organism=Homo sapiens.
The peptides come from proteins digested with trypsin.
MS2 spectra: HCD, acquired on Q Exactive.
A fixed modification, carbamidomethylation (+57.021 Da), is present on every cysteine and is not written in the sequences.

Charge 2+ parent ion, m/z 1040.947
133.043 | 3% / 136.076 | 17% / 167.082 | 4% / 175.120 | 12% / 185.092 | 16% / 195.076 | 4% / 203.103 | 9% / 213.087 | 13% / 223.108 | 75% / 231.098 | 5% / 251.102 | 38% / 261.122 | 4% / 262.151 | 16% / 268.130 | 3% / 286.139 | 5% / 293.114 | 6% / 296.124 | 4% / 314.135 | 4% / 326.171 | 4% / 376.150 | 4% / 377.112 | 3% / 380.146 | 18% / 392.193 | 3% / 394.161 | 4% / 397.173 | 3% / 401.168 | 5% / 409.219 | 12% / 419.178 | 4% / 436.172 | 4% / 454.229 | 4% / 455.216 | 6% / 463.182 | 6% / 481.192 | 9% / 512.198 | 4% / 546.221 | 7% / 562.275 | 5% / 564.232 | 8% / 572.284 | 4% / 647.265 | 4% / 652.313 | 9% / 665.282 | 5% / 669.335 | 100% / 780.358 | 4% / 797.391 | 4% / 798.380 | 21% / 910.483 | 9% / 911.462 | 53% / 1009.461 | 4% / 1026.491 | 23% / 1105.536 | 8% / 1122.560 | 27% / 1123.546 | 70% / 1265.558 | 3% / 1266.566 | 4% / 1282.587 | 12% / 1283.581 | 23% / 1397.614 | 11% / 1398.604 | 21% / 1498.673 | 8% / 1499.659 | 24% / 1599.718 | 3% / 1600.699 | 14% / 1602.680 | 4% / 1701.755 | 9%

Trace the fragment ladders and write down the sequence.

The precursor, m/z 1040.947 with charge state 2+, has neutral mass 2079.879 Da.

y series, read from the C-terminus, starting from water plus a proton (19.018):
y1 175.120: +156.102 = R
y2 262.151: +87.031 = S
y3 409.219: +147.068 = F
y4 572.284: +163.065 = Y
y5 669.335: +97.051 = P
y6 798.380: +129.045 = tentatively E
y7 911.462: +113.082 = L/I
y8 1026.491: +115.029 = tentatively D
y9 1123.546: +97.055 = P
y10 1283.581: +160.035 = C(+57.02)
y11 1398.604: +115.023 = D
y12 1499.659: +101.055 = T
y13 1600.699: +101.040 = T
y14 1701.755: +101.056 = T
Subtract the last y ion from the whole peptide (MH+): 379.13 = a stretch that the mass alone does not identify

Series: b; read from: N-terminus; start: a proton (1.007):
b2 251.102: +250.095 = tentatively S + Y, order unknown
b3 380.146: +129.044 = E
b4 481.192: +101.046 = T

Reading, N- to C-terminus: <250.095>ETTTDCP<115.029>L<129.045>PYFSR (unresolved stretches are given as masses). L is written for L/I.

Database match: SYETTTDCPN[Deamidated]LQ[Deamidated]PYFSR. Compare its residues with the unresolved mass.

250.095 Da is SY, whose residues add up to 250.095.
115.029 Da is N[Deamidated], whose residues add up to 115.027.
129.045 Da is Q[Deamidated], whose residues add up to 129.043.
Calculated mass 2079.873 Da; observed 2079.879 Da.

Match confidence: confident
Ion assignments: 669.335 (y5+); 223.108 (a2+); 1123.546 (y9+); 911.462 (y7+); 251.102 (b2+); 1499.659 (y12+); 1283.581 (y10+); 1026.491 (y8+); 1398.604 (y11+); 798.380 (y6+); 380.146 (b3+); 136.076 (immonium Y); 262.151 (y2+); 185.092 (internal-PN[Deamidated]-CO); 1600.699 (y13+); 213.087 (internal-PN[Deamidated]); 175.120 (y1+); 409.219 (y3+); 1701.755 (y14+); 652.313 (y5-NH3+); 203.103 (internal-TT); 481.192 (b4+); 564.232 (b5-H2O+); 1105.536 (y9-H2O+); 293.114 (internal-YE); 463.182 (b4-H2O+); 455.216 (internal-PN[Deamidated]LQ[Deamidated]); 665.282 (b6-H2O+); 231.098 (internal-ET); 562.275 (y9++); 376.150 (internal-YET-H2O); 326.171 (internal-PN[Deamidated]L); 419.178 (internal-TTTD); 261.122 (internal-PY); 572.284 (y4+); 1009.461 (y8-NH3+); 394.161 (internal-YET); 1266.566 (y10-H2O+ iso1); 392.193 (y3-NH3+); 1265.558 (y10-H2O+); 377.112 (internal-TDC); 133.043 (immonium C(cam))